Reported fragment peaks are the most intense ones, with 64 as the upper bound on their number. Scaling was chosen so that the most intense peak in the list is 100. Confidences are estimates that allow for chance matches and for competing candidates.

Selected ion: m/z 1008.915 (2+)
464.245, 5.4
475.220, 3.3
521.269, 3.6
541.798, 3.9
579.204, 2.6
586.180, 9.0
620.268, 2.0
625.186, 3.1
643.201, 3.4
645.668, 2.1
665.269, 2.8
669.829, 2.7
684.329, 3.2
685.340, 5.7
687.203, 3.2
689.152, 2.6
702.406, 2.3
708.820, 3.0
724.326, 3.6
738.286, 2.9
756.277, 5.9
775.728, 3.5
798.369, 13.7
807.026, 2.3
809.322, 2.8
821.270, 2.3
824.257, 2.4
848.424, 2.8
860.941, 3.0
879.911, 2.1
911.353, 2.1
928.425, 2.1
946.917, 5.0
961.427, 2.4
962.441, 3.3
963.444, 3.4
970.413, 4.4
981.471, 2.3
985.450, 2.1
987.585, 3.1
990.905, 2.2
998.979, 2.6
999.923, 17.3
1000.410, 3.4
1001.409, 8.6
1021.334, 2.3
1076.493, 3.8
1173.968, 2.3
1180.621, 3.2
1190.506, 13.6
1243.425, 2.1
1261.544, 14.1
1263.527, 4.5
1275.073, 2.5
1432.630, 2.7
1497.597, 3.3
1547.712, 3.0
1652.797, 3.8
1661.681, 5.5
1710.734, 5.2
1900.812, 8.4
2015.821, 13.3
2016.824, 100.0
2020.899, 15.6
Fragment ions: y4+ at 464.245 | y5+ +G at 521.269 | y6+ +Y at 684.329 | y7+ +N at 798.369 | y8+ +Y at 961.427 | y10+ +DN at 1190.506 | y11+ +A at 1261.544 | b5+ at 586.180 | b6+ +G at 643.201 | b7+ +L at 756.277 | b6-H2O+ at 625.186 | b8-H2O+ at 809.322 | prec-NH3++ at 1000.410 | prec+ at 2016.824
Peptide call: GSM(+31.99)YDGLADNYNYGTTSR [85%]
PTMs: dioxidation on M3
Calculated mass: 2015.8167 Da
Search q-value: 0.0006
Protein's organism: Homo sapiens

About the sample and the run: Derived from Homo sapiens. Digestion protease: trypsin. The mass spectrometer was timsTOF Pro 2.